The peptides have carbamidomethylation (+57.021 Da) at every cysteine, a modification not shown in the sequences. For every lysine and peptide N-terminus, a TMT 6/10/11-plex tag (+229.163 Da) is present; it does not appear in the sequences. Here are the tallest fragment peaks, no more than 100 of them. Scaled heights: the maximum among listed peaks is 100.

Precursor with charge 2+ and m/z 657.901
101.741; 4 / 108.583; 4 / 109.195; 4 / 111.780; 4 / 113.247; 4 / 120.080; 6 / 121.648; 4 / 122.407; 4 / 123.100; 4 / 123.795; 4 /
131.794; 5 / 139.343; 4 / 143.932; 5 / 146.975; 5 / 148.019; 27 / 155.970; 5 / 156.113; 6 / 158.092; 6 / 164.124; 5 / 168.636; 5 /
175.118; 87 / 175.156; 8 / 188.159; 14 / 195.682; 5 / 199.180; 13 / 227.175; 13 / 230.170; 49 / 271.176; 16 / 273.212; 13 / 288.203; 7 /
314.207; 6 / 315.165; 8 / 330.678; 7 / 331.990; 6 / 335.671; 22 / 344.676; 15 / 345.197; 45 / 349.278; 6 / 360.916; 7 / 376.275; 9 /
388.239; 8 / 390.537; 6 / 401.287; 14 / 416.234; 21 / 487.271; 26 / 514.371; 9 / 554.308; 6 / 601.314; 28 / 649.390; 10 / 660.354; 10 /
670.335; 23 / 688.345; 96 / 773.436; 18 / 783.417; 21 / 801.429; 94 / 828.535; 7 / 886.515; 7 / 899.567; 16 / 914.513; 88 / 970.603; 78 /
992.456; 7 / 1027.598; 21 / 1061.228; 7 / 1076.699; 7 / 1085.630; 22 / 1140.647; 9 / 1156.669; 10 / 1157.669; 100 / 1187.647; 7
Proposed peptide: DAANSLLIIR
P(correct): 99%
Calculated monoisotopic mass: 1313.7870 Da | Bonds covered: 9 of 9 | Neutral mass: 1313.787 Da | Specificity: one end was not made by the enzyme | Order taken from the database: none
Annotation:
ion	m/z
y1	175.118
y2	288.203
y3	401.287
y4	514.371
y7	828.535
y8	899.567
y9	970.603
b1	345.197
b2	416.234
b3	487.271
b4	601.314
b5	688.345
b6	801.429
b7	914.513
b8	1027.598
y1-NH3	158.092
y2-NH3	271.176
b5-H2O	670.335
b6-H2O	783.417
a2	388.239
a5	660.354
a6	773.436
a7	886.515
parent-NH3^2	649.390
internal-LL-CO	199.180
internal-LL	227.175
internal-SLL	314.207
internal-NSL	315.165
intact tag	230.170

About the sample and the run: The analysed material came from Mus musculus. Ex vivo enhanced RNA interactome capture (eRIC) was used to define the RNA-bound proteomes of mouse brain, kidney and liver, comparing UV-crosslinked organ cryosections with non-crosslinked controls and with the total proteome input. The peptides come from proteins digested with trypsin. For these measurements the instrument was Orbitrap Fusion Lumos.